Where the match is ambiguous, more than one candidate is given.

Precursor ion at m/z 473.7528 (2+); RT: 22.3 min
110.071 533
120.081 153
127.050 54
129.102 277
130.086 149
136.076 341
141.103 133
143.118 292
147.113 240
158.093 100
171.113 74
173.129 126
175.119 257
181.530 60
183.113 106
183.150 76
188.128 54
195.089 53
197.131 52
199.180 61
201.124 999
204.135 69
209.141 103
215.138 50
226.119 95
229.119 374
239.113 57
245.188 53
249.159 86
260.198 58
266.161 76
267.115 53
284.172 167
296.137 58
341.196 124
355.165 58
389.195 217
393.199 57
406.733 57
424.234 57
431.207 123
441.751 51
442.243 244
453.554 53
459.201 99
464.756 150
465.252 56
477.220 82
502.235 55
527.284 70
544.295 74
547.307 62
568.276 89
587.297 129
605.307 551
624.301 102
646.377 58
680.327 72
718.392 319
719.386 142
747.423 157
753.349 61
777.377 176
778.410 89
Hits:
#1 DLIYTGHK, 99%
PTMs: none | Bonds covered: 6 of 7 | Protein: Cytokine-like nuclear factor N-PAC (Ndf, Q8T079) | Order not shown by the fragments: D1-L2
Peaks accounted for:
147.113 → y1+
284.172 → y2+
341.196 → y3+
442.243 → y4+
605.307 → y5+
718.392 → y6+
229.119 → b2+
129.102 → y1-H2O+
130.086 → y1-NH3+
266.161 → y2-H2O+
424.234 → y4-H2O+
587.297 → y5-H2O+
201.124 → a2+
195.089 → int GH
296.137 → int TGH
459.201 → int YTGH
110.071 → H immonium
136.076 → Y immonium

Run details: The sample was prepared from Drosophila melanogaster. Recorded for this sample: strain: Schneider 2 (S2) cells; material: cultured cells; medium: Sf-900II serum-free medium. Cleaved with trypsin.